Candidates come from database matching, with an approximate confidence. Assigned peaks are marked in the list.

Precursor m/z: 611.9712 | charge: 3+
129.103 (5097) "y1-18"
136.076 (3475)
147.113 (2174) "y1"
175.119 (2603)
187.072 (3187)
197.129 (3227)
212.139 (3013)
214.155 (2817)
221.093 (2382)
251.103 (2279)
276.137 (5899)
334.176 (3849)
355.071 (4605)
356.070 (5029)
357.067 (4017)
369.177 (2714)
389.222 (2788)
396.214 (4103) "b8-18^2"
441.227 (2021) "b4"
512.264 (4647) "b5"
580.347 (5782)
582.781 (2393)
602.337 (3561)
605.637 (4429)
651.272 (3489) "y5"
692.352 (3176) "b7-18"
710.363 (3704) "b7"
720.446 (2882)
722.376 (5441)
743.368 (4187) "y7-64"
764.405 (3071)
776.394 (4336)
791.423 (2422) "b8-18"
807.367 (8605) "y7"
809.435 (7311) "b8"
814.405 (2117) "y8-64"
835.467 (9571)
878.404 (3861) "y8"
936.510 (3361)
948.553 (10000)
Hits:
#1 GHFVAPTVFAGVNDQM(ox)K, probability 0.99
Modifications: oxidation on M16
Elemental formula: C82H124N22O24S
Error: +2.1 ppm
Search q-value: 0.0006
Protein match: lactoylglutathione lyase (WBGene00114856, A0A2A6CJ25)
Organism: Pristionchus pacificus
Probably co-isolated: M(ox)KLDYVLGLR (2+, m/z 612.35): y1 175.119, b2 276.137, b3 389.222, y6 720.446, y7 835.467, y8 948.553

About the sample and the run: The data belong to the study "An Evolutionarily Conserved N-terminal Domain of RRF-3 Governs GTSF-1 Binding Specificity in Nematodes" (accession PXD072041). Organisms in this study: Caenorhabditis briggsae and Pristionchus pacificus. Conditions of this sample: material: whole animals (gravid adults); genotype: wild type; treatment: IgG control (rabbit IgG); time: adult; extract: immunoprecipitation. Proteins were cut into peptides with trypsin. Acquisition details: instrument Q Exactive Plus, fragmentation HCD.